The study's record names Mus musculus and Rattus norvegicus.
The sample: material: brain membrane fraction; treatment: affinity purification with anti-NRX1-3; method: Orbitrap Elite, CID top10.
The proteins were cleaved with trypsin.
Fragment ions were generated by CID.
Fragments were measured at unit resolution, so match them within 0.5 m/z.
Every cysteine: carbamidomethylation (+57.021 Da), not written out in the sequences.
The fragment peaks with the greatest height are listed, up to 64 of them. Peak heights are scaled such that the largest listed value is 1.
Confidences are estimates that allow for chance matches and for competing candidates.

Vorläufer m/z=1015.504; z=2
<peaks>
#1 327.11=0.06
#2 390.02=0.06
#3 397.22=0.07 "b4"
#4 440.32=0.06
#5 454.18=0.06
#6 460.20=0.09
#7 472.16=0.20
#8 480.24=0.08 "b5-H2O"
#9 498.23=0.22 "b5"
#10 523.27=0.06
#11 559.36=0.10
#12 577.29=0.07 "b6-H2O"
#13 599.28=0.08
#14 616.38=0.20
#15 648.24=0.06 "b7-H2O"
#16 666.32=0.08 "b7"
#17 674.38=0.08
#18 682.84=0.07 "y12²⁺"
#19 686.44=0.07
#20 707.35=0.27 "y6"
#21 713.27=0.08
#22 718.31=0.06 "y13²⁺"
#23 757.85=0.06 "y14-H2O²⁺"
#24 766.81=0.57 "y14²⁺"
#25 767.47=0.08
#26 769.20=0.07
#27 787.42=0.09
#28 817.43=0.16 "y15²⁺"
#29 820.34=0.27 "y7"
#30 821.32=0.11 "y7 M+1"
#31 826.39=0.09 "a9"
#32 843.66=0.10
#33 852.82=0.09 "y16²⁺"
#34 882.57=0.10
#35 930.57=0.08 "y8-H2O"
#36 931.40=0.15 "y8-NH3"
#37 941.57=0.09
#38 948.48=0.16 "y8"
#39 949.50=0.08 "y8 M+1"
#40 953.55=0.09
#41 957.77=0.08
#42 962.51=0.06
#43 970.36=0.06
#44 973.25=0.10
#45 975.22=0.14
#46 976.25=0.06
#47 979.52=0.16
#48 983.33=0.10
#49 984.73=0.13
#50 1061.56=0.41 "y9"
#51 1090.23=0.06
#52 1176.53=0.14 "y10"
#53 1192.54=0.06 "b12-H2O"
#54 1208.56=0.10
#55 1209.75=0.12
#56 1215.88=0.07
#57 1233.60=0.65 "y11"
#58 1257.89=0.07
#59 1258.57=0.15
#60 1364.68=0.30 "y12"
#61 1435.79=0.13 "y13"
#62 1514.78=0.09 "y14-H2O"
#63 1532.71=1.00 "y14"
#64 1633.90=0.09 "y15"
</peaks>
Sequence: [-17.0265]-QTLATPAMGDIQIGMEDKK
Confidence: 0.99
Modified residues: cyclisation to pyroglutamate on the N-terminus
Formula: C86H144N22O30S2
Theoretical neutral mass: 2028.9860 Da
Share of listed intensity explained: 63%
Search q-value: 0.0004